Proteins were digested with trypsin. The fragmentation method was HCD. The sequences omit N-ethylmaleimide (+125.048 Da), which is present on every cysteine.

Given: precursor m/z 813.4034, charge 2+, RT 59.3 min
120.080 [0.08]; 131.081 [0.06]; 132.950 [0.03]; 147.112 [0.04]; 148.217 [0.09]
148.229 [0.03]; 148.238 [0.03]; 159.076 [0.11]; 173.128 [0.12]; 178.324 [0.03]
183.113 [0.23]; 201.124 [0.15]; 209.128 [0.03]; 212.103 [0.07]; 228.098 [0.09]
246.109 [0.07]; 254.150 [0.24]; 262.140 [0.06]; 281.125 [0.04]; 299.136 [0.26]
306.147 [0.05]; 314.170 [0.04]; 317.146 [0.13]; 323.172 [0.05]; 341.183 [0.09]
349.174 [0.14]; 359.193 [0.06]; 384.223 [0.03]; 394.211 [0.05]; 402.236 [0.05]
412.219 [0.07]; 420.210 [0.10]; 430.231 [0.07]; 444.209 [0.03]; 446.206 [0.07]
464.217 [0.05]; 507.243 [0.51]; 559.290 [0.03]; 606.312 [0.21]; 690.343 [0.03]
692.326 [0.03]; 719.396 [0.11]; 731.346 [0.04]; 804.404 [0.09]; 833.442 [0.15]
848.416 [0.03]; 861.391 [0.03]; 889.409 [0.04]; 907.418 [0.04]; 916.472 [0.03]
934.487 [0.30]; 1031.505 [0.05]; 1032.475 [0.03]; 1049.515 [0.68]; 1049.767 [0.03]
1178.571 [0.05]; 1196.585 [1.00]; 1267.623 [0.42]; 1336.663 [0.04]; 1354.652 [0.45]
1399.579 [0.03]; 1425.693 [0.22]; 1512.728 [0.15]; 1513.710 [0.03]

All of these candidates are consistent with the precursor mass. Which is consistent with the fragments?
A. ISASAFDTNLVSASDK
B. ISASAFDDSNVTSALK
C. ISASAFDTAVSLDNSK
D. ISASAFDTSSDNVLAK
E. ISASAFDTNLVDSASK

Result: A, ISASAFDTNLVSASDK.

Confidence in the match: confident
Fragment matches:
* 120.08 = F immonium
* 131.08 = int SA-CO
* 147.11 = y1
* 159.08 = int SA
* 173.13 = a2
* 183.11 = b2-H2O
* 201.12 = b2
* 228.10 = int SAS-H2O
* 246.11 = int SAS
* 254.15 = b3-H2O
* 262.14 = y2
* 306.15 = int SAF
* 317.15 = int SASA
* 341.18 = b4-H2O
* 349.17 = y3
* 359.19 = b4
* 402.24 = a5
* 412.22 = b5-H2O
* 420.21 = y4
* 430.23 = b5
* 444.21 = int DTNL
* 507.24 = y5
* 559.29 = b6-H2O
* 606.31 = y6
* 692.33 = b7
* 719.40 = y7
* 804.40 = p-H2O(2+)
* 833.44 = y8
* 889.41 = b9-H2O
* 907.42 = b9
* 916.47 = y9-H2O
* 934.49 = y9
* 1031.51 = y10-H2O
* 1049.52 = y10
* 1178.57 = y11-H2O
* 1196.59 = y11
* 1267.62 = y12
* 1354.65 = y13
* 1425.69 = y14
* 1512.73 = y15